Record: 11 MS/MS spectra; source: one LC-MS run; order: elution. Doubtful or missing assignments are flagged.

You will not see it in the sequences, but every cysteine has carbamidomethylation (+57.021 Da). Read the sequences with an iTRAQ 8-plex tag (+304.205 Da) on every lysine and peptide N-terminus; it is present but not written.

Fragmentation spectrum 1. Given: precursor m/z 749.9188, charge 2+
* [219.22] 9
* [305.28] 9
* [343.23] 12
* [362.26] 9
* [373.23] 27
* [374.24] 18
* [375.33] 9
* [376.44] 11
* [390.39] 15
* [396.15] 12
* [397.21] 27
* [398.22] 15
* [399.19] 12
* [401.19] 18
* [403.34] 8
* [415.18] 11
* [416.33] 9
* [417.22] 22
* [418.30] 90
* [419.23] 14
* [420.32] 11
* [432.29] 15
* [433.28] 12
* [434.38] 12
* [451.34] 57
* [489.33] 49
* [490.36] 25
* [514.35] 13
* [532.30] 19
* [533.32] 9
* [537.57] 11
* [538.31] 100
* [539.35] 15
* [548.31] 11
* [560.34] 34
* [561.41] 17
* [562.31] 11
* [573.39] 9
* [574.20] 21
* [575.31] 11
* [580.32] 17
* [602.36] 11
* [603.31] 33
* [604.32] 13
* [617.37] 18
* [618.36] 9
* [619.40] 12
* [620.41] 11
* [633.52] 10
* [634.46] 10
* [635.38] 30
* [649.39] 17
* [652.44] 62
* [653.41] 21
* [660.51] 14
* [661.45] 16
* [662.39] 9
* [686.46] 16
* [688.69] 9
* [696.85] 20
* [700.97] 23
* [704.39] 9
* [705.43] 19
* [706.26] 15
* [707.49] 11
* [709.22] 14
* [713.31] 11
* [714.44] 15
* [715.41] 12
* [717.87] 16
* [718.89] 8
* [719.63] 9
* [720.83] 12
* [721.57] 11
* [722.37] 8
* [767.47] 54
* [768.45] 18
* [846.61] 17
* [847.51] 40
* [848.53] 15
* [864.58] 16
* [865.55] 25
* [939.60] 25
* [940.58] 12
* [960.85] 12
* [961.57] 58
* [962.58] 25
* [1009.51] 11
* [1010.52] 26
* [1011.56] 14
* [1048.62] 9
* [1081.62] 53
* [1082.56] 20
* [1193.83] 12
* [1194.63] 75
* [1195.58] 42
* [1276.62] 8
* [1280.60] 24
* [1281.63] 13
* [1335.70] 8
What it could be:
* LAAGDN[+0.9840]NSK, 90%
* LAAGDNN[+0.9840]SK, 10%
Molecular formula: C49[13C]14H107N17[15N]2O22
Monoisotopic mass: 1497.8248 Da
Intensity explained: 46%
Bonds covered: 8 of 8
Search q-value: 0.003
Protein: IQ motif containing GTPase activating protein 1 (Iqgap1, A0A8I6AJK7)
Protein positions: 795-803
Assignments for the leading candidate: 451.34 y1; 538.31 y2; 652.44 y3; 767.47 y4; 939.60 y6; 1010.52 y7; 1081.62 y8; 418.30 b1; 489.33 b2; 560.34 b3; 617.37 b4; 847.51 b6; 961.57 b7; 1048.62 b8; 635.38 y3-NH3; 714.44 b5-H2O; 390.39 a1; 419.23 b1 isotope; 539.35 y2 isotope; 561.41 b3 isotope; 618.36 b4 isotope; 653.41 y3 isotope; 768.45 y4 isotope; 848.53 b6 isotope; 940.58 y6 isotope; 962.58 b7 isotope; 1011.56 y7 isotope; 1082.56 y8 isotope

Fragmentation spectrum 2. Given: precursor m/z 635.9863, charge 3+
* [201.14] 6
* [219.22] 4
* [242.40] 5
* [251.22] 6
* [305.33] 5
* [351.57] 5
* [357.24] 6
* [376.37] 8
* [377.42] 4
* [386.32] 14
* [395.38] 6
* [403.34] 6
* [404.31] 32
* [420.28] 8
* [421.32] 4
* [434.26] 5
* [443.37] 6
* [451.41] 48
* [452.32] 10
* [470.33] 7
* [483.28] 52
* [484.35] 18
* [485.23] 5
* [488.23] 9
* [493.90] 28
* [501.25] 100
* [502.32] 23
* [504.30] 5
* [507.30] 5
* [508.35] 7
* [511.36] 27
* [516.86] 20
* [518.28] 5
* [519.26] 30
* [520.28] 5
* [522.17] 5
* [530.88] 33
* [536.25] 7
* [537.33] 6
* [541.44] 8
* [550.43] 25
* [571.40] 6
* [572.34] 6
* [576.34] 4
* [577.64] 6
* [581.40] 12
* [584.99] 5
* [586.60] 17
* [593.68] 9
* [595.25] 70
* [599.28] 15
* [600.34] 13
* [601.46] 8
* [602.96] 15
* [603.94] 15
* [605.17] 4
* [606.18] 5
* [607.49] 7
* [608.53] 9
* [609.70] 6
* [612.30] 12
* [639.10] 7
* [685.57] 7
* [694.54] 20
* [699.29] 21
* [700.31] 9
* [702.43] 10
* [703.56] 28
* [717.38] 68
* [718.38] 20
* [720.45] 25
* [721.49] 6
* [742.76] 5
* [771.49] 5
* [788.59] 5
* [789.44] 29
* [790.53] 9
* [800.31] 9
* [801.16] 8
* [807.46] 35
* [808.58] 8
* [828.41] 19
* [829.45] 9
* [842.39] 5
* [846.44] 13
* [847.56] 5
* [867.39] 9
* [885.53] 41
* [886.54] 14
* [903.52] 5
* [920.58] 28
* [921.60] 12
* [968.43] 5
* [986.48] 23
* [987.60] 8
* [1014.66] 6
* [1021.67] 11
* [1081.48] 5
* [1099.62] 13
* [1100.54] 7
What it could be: unknown

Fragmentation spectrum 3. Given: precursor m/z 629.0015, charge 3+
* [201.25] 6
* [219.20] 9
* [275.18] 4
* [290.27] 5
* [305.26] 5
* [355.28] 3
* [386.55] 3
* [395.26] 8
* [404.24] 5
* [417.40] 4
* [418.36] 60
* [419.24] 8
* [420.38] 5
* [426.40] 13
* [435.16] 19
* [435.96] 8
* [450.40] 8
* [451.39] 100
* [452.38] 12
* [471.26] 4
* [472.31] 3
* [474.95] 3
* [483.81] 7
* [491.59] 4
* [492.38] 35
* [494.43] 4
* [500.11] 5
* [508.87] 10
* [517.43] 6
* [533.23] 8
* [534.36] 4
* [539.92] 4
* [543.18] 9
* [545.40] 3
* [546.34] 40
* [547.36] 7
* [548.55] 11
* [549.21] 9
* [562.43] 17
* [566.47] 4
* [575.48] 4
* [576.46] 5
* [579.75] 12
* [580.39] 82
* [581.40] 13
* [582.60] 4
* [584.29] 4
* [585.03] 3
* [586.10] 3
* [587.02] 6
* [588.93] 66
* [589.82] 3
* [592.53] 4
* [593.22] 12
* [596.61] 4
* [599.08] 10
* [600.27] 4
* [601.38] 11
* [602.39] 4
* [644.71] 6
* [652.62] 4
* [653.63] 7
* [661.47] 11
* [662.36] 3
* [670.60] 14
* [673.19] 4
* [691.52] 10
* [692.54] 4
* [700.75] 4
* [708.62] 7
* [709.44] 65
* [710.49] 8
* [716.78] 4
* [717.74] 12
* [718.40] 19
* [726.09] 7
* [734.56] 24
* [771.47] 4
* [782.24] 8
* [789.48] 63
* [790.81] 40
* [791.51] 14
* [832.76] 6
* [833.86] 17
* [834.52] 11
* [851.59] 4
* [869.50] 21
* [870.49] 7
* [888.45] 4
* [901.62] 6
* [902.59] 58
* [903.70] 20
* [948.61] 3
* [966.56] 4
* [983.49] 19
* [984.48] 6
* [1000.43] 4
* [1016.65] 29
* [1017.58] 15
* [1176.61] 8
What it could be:
* IQN[+0.9840]GALNCEEK, 98%
Molecular formula: C65[13C]14H133N21[15N]2O27S
Monoisotopic mass: 1883.9872 Da
Intensity explained: 69%
Bonds covered: 9 of 10
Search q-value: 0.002
Protein: Microtubule-actin cross-linking factor 1 (Macf1, D3ZHV2)
Protein positions: 436-446
Assignments: 451.39 y1; 580.39 y2; 709.44 y3; 869.50 y4; 435.16 y4++; 983.49 y5; 492.38 y5++; 549.21 y6++; 670.60 y9++; 734.56 y10++; 418.36 b1; 546.34 b2; 718.40 b4; 789.48 b5; 395.26 b5++; 902.59 b6; 1016.65 b7; 508.87 b7++; 1176.61 b8; 588.93 b8++; 717.74 b10++; 562.43 y2-H2O; 691.52 y3-H2O; 771.47 b5-H2O; 579.75 b8-H2O++; 661.47 b3 or y9-H2O++; 419.24 b1 isotope; 452.38 y1 isotope; 547.36 b2 isotope; 581.40 y2 isotope; 692.54 y3-H2O isotope; 710.49 y3 isotope; 870.49 y4 isotope; 903.70 b6 isotope; 984.48 y5 isotope; 1017.58 b7 isotope

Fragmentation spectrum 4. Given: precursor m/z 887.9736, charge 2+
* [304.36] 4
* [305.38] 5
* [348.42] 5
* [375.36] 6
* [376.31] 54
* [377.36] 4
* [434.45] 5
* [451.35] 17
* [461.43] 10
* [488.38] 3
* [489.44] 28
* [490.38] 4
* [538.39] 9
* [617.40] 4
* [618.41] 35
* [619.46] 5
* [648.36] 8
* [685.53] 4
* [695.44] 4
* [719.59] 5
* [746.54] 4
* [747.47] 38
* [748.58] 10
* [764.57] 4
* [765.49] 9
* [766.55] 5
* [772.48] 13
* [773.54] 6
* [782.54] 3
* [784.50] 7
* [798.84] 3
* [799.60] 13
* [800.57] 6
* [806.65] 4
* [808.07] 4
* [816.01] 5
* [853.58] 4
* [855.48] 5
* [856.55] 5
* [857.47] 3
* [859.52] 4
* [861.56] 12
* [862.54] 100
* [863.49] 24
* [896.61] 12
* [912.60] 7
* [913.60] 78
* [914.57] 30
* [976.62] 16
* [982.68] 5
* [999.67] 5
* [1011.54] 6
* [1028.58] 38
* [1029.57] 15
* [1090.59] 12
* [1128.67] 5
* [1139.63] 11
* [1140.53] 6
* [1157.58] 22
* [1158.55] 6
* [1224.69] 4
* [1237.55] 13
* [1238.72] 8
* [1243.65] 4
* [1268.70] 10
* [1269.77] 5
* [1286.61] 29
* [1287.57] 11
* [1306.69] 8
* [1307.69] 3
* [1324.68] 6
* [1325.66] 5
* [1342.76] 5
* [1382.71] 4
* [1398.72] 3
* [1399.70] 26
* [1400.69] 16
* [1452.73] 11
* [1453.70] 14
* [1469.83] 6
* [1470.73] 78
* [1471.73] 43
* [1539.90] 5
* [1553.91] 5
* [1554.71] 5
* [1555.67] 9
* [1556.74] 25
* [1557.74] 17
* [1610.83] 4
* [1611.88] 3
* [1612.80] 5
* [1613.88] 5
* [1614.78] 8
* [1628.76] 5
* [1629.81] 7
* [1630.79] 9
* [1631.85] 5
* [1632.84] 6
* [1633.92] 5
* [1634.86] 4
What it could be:
* AIEEN[+0.9840]NNFSK, 40%
* ALEEN[+0.9840]NNFSK, 40%
* AIEENN[+0.9840]NFSK, 20%
Assignments for the leading candidate: 451.35 y1; 538.39 y2; 685.53 y3; 799.60 y4; 913.60 y5; 1028.58 y6; 1157.58 y7; 1286.61 y8; 1399.70 y9; 376.31 b1; 489.44 b2; 618.41 b3; 747.47 b4; 862.54 b5; 976.62 b6; 1090.59 b7; 1237.55 b8; 1324.68 b9; 782.54 y4-NH3; 896.61 y5-NH3; 1011.54 y6-NH3; 1139.63 y7-H2O; 1268.70 y8-H2O; 1382.71 y9-NH3; 1306.69 b9-H2O; 348.42 a1; 461.43 a2; 377.36 b1 isotope; 490.38 b2 isotope; 619.46 b3 isotope; 748.58 b4 isotope; 800.57 y4 isotope; 863.49 b5 isotope; 914.57 y5 isotope; 1029.57 y6 isotope; 1158.55 y7 isotope; 1238.72 b8 isotope; 1269.77 y8-H2O isotope; 1287.57 y8 isotope; 1325.66 b9 isotope; 1400.69 y9 isotope

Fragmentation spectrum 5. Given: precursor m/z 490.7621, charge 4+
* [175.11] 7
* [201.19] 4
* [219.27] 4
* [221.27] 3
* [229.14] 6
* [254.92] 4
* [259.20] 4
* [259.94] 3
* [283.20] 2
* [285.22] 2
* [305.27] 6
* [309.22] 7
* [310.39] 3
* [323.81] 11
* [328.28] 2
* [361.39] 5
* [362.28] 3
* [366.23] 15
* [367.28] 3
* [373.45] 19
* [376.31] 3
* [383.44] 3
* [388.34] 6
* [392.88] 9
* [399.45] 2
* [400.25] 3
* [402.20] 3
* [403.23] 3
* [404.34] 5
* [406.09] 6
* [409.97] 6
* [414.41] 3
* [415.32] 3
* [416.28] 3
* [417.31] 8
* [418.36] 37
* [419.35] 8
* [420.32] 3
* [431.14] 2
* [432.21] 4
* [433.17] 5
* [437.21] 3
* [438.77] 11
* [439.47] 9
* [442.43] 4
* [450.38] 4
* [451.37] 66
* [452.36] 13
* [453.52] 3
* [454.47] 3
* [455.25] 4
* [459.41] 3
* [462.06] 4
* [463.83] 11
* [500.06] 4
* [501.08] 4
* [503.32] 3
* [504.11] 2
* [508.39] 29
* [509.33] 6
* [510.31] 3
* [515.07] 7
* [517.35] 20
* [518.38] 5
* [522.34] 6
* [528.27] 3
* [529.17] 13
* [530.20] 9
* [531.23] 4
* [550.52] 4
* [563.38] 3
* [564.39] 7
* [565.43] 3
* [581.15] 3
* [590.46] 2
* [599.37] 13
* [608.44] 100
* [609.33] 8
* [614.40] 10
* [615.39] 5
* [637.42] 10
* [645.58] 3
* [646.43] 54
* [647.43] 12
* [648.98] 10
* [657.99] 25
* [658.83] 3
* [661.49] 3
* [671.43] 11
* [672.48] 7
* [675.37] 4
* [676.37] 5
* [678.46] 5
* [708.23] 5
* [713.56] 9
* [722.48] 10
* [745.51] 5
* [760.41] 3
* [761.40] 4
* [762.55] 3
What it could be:
* IVEVN[+0.9840]GVCM[+15.9949]EGK, 98%
Molecular formula: C69[13C]14H142N20[15N]2O27S2
Monoisotopic mass: 1959.0267 Da
Intensity explained: 55%
Bonds covered: 8 of 11
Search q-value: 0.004
Protein: Na(+)/H(+) exchange regulatory cofactor NHE-RF1 (Nherf1, Q9JJ19)
Protein positions: 196-207
Assignments: 451.37 y1; 508.39 y2; 637.42 y3; 392.88 y4++; 608.44 y8++; 657.99 y9++; 722.48 y10++; 418.36 b1; 517.35 b2; 646.43 b3; 745.51 b4; 373.45 b4++; 599.37 y8-H2O++; 648.98 y9-H2O++; 713.56 y10-H2O++; 419.35 b1 isotope; 452.36 y1 isotope; 509.33 y2 isotope; 518.38 b2 isotope; 647.43 b3 isotope

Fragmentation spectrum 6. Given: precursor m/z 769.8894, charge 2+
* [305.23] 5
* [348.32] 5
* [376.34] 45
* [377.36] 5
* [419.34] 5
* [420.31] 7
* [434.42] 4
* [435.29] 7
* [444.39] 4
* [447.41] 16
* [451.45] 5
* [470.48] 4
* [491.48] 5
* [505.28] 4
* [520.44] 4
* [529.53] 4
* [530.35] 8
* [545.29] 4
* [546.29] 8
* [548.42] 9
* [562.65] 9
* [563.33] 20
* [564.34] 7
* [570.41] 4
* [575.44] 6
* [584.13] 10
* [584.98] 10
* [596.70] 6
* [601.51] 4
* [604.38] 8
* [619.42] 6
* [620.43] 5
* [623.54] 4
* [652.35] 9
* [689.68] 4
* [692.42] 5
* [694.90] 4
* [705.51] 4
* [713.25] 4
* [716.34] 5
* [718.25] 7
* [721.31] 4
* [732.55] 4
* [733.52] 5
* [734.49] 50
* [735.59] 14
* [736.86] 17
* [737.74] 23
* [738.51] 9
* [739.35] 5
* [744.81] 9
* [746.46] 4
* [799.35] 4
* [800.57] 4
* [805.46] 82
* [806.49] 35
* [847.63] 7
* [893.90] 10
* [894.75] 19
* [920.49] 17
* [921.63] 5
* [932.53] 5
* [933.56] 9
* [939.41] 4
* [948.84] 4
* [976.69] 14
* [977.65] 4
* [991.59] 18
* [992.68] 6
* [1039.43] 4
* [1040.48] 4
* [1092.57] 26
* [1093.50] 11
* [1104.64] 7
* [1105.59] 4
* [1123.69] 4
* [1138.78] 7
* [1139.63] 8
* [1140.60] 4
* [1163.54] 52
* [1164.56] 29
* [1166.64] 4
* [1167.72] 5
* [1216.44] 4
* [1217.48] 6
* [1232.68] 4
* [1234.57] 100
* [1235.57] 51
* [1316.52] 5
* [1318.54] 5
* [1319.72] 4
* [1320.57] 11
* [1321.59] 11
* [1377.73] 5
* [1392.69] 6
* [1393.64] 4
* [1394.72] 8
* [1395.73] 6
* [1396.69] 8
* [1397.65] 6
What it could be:
* AATADLEQYD[-18.0106]R, 80%
Assignments: 435.29 y3; 563.33 y4; 692.42 y5; 805.46 y6; 920.49 y7; 991.59 y8; 1092.57 y9; 1163.54 y10; 376.34 b1; 447.41 b2; 548.42 b3; 619.42 b4; 734.49 b5; 847.63 b6; 976.69 b7; 1104.64 b8; 545.29 y4-H2O; 546.29 y4-NH3; 530.35 b3-H2O; 601.51 b4-H2O; 348.32 a1; 419.34 a2; 520.44 a3; 377.36 b1 isotope; 564.34 y4 isotope; 735.59 b5 isotope; 806.49 y6 isotope; 921.63 y7 isotope; 977.65 b7 isotope; 992.68 y8 isotope; 1093.50 y9 isotope; 1105.59 b8 isotope; 1164.56 y10 isotope

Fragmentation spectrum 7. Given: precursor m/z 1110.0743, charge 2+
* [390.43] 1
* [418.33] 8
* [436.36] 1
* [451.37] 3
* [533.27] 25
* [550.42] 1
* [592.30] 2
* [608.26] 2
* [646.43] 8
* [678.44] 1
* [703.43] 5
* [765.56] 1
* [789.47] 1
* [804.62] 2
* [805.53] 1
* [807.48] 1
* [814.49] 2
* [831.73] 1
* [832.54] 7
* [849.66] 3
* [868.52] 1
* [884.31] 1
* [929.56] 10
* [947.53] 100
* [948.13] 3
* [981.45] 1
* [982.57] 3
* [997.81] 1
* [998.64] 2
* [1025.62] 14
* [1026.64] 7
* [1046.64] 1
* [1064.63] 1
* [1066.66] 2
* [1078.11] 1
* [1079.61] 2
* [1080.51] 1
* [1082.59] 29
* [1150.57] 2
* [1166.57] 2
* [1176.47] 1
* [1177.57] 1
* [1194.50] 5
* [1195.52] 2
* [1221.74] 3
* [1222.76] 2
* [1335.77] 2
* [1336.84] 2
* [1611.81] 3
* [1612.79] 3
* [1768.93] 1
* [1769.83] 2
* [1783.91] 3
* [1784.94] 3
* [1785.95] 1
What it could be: unknown

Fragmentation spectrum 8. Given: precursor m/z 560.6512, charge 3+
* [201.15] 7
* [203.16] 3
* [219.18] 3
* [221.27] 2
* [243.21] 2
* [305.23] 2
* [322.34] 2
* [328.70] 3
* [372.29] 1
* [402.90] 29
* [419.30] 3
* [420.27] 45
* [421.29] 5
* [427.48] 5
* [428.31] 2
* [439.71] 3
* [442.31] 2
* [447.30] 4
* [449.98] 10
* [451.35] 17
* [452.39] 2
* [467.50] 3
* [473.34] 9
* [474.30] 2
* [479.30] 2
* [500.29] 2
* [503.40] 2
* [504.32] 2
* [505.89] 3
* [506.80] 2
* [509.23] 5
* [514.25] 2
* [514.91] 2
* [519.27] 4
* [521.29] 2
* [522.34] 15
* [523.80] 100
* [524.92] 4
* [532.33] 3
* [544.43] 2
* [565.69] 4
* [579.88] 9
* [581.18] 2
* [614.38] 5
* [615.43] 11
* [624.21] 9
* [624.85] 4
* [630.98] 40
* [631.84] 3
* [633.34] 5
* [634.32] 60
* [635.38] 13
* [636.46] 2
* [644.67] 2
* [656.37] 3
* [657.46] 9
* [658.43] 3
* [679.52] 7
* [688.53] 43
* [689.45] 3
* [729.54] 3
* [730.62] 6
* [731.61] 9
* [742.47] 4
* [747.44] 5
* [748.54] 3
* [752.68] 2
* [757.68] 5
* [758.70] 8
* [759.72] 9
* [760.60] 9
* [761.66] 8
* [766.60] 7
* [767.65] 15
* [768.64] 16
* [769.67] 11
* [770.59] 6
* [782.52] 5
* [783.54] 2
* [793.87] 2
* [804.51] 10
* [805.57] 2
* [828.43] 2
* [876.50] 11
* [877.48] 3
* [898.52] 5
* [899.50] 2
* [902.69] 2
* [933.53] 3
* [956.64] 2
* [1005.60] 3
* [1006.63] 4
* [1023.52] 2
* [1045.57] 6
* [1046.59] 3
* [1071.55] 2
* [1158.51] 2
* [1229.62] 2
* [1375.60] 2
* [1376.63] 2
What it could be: unidentified

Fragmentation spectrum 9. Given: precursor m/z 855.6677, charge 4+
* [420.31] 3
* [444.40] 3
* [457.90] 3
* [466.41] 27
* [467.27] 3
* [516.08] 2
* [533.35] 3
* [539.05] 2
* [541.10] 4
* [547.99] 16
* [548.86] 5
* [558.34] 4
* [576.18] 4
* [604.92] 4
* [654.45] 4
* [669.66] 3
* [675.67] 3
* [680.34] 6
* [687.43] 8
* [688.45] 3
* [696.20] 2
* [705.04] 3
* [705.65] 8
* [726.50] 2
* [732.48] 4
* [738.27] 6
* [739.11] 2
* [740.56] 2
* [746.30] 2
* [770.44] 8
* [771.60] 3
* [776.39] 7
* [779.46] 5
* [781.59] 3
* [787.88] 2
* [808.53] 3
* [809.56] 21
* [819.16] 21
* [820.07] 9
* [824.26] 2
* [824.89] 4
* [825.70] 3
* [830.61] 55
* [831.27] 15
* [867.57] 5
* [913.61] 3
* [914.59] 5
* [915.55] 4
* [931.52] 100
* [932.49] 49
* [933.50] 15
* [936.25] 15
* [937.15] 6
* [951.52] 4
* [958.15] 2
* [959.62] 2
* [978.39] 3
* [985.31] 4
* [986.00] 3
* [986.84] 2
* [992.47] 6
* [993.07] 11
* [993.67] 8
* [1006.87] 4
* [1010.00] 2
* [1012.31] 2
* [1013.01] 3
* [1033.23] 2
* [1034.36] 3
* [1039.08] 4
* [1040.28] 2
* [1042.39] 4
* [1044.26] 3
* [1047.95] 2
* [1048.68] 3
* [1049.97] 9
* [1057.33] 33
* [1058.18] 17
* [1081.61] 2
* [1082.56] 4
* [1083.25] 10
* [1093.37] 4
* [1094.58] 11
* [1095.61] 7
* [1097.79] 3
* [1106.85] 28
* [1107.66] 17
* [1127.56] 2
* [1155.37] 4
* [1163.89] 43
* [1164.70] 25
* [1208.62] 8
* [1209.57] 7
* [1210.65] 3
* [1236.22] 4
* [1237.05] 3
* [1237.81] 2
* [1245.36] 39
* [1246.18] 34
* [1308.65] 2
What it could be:
* DLM[+31.9898]VGDEASELRSMLEVNYPM[+15.9949]ENGIVR, 55%
* DLM[+31.9898]VGDEASELRSMLEVNYP[+15.9949]MENGIVR, 15%
* DLMVGDEASELRSM[+31.9898]LEVNYPM[+15.9949]ENGIVR, 15%
Protein: Actin-related protein 2 (Actr2, Q5M7U6)
Protein positions: 54-80
Assignments for the leading candidate: 444.40 y4; 558.34 y5; 687.43 y6; 931.52 y8; 466.41 y8++; 1094.58 y9; 547.99 y9++; 1208.62 y10; 420.31 b1; 533.35 b2; 936.25 b14++; 1057.33 b16++; 1106.85 b17++; 1163.89 b18++; 1245.36 b19++; 688.45 y6 isotope; 932.49 y8 isotope; 1095.61 y9 isotope; 1209.57 y10 isotope

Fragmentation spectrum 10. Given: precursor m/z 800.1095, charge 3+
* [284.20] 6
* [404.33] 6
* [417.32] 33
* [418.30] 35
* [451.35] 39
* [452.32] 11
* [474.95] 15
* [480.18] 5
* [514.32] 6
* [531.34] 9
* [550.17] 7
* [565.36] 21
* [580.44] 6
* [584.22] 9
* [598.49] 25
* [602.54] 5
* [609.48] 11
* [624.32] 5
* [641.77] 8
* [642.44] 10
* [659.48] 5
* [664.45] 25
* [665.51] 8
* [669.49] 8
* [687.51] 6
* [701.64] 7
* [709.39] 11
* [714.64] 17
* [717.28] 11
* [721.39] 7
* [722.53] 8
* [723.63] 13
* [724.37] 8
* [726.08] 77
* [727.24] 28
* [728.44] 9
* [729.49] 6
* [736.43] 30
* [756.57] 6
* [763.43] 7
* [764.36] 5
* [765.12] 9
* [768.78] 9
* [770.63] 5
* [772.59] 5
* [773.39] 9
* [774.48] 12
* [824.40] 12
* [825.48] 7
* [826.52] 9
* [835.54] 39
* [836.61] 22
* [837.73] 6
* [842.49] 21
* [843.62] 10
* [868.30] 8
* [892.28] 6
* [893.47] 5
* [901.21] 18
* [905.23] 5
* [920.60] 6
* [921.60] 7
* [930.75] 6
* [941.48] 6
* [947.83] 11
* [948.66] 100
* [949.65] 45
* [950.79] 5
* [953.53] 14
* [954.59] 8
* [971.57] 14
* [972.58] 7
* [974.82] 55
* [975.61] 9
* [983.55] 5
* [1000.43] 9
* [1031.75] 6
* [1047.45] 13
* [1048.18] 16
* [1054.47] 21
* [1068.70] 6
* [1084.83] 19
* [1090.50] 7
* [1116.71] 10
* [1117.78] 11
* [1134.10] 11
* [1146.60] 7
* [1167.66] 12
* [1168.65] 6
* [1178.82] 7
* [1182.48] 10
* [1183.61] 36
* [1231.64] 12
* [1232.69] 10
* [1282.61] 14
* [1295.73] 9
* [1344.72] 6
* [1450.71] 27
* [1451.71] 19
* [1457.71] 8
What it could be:
* LFVGNLPADIT[-18.0106]EDEFK, 80%
* LFVGNLPADITE[-18.0106]DEFK, 5%
Protein: Splicing factor proline and glutamine rich (Sfpq, A0ABZ3NND6)
Protein positions: 312-327
Assignments for the leading candidate: 451.35 y1; 598.49 y2; 842.49 y4; 971.57 y5; 1054.47 y6; 1167.66 y7; 1282.61 y8; 641.77 y8++; 1450.71 y10; 726.08 y10++; 868.30 y13++; 418.30 b1; 565.36 b2; 664.45 b3; 721.39 b4; 835.54 b5; 948.66 b6; 1116.71 b8; 1231.64 b9; 1344.72 b10; 714.64 b11++; 901.21 b14++; 974.82 b15++; 580.44 y2-H2O; 709.39 y3-H2O; 953.53 y5-H2O; 773.39 y11-H2O++; 920.60 a6; 452.32 y1 isotope; 665.51 b3 isotope; 843.62 y4 isotope; 949.65 b6 isotope; 954.59 y5-H2O isotope; 972.58 y5 isotope; 1168.65 y7 isotope; 1232.69 b9 isotope; 1451.71 y10 isotope

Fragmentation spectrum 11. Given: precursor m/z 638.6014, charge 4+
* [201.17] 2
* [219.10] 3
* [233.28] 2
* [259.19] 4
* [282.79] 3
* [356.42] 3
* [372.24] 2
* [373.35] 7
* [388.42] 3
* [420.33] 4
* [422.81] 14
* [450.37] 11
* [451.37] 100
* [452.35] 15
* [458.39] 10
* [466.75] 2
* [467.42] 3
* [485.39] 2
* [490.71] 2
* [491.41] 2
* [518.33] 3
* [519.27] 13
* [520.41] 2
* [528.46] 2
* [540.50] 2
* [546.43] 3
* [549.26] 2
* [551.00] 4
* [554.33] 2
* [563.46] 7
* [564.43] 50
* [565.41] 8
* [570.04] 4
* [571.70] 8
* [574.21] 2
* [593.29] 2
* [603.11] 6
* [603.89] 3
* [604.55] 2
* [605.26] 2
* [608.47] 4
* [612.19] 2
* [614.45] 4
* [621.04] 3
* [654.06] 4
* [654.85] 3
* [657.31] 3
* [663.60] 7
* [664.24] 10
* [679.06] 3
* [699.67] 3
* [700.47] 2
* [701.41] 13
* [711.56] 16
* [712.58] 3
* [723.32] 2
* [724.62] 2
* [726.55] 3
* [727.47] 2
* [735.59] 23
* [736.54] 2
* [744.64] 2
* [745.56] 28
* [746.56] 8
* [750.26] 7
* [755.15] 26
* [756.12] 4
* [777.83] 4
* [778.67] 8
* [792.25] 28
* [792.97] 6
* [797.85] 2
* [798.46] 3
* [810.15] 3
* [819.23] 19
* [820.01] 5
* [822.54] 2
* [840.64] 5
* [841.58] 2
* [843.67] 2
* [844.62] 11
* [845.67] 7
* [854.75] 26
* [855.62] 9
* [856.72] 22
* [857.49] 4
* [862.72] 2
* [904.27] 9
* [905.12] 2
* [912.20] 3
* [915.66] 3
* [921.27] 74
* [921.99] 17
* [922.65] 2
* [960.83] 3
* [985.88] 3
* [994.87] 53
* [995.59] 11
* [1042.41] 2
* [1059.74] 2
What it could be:
* DVLLVAQGEM[+15.9949]ALEEFLK plus a sodium ion in place of a proton (+21.982 Da), site not determined, 90%
Assignments: 451.37 y1; 564.43 y2; 711.56 y3; 840.64 y4; 755.15 y10++; 819.23 y11++; 854.75 y12++; 904.27 y13++; 420.33 b1; 519.27 b2; 745.56 b4; 844.62 b5; 422.81 b5++; 915.66 b6; 458.39 b6++; 735.59 b11++; 792.25 b12++; 856.72 b13++; 921.27 b14++; 994.87 b15++; 546.43 y2-H2O; 614.45 b3-H2O; 491.41 a2; 604.55 a3; 452.35 y1 isotope; 520.41 b2 isotope; 565.41 y2 isotope; 712.58 y3 isotope; 746.56 b4 isotope; 841.58 y4 isotope; 845.67 b5 isotope

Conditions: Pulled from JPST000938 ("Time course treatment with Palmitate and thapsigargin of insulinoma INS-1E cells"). The sample was prepared from Rattus rattus. Sample conditions: material: INS-1E insulinoma cells; strain: INS-1E. The proteins underwent trypsin digestion. The spectra come from LTQ Orbitrap Velos, and fragmentation was by CID. Fragments were measured at unit resolution, so match them within 0.5 m/z.